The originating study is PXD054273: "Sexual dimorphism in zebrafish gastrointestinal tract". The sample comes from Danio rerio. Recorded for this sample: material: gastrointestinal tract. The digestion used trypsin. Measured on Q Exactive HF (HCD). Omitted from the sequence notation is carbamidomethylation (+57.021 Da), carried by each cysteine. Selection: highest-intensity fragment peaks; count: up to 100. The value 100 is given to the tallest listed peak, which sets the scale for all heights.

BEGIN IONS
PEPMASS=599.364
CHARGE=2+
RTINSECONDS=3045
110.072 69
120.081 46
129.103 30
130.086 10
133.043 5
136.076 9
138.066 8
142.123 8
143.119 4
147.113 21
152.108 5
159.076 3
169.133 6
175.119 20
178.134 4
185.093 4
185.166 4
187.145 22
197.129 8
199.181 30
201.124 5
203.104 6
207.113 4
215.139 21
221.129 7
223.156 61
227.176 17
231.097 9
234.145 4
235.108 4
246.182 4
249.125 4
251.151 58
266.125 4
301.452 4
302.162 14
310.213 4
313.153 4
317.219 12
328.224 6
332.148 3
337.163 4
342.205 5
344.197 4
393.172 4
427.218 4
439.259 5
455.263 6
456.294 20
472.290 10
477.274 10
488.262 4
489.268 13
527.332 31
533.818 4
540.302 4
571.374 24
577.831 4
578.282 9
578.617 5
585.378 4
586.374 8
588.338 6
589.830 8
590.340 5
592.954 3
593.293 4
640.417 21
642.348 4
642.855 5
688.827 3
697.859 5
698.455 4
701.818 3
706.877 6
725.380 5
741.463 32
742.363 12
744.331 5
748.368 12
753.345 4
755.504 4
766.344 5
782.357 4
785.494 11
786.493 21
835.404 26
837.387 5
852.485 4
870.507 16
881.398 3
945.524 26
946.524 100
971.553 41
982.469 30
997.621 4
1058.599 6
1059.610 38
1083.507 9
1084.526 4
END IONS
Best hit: LLTETIAPAIR [very high, 99%]
Modifications: none; Monoisotopic mass: 1196.7129 Da; Explained intensity: 21%; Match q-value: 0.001; Species: Danio rerio; Neutral mass: 1196.713 Da
Peak labels:
mz,ion
971.553,y9
741.463,y7
527.332,y5
199.181,a2
640.417,y6
175.119,y1
456.294,y4
227.176,b2
870.507,y8
477.274,y9-H2O++
328.224,b3
439.259,b4-H2O
540.302,b5-H2O
310.213,b3-H2O
533.818,y10-H2O++
332.148,TET internal
Probably mixed in: LTFSCVGDGLK/2 at m/z 598.80, with y1 147.113, b2 215.139, y3 317.219, y5 489.268, y6 588.338, y7 748.368, y8 835.404, y9 982.469